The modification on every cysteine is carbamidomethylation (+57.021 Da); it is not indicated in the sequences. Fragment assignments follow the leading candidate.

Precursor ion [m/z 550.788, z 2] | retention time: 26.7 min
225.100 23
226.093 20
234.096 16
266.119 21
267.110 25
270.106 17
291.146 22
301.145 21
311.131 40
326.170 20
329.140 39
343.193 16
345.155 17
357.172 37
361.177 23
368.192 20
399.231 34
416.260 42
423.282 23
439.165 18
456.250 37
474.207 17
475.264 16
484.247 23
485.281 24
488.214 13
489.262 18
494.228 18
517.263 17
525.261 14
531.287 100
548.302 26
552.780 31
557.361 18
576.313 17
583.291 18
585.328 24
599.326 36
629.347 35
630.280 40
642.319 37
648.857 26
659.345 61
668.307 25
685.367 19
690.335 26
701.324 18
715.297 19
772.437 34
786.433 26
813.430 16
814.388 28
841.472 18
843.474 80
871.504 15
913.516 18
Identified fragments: 416.260 y3 +QLR, 531.287 y4 +D, 659.345 y5 +Q, 772.437 y6 +L, 843.474 y7 +A, 329.140 b3 +EQA, 399.231 y3-NH3, 642.319 y5-NH3, 311.131 b3-H2O
ID: EQALQDQLR
How sure: very strong
PTMs: none | Calculated mass: 1099.5622 Da | Backbone bonds with an ion: 5 of 8 | Residues the ladder does not order: E1-Q2, Q7-R9

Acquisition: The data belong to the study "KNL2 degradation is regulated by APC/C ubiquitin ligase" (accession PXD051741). The sample comes from Arabidopsis thaliana. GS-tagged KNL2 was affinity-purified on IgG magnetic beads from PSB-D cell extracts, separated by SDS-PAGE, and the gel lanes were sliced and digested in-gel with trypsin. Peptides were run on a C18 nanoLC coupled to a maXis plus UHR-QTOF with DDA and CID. Experimental condition: extract: IgG bead affinity purification, in-gel tryptic digest. Proteins were digested with trypsin. Spectra were acquired on maXis.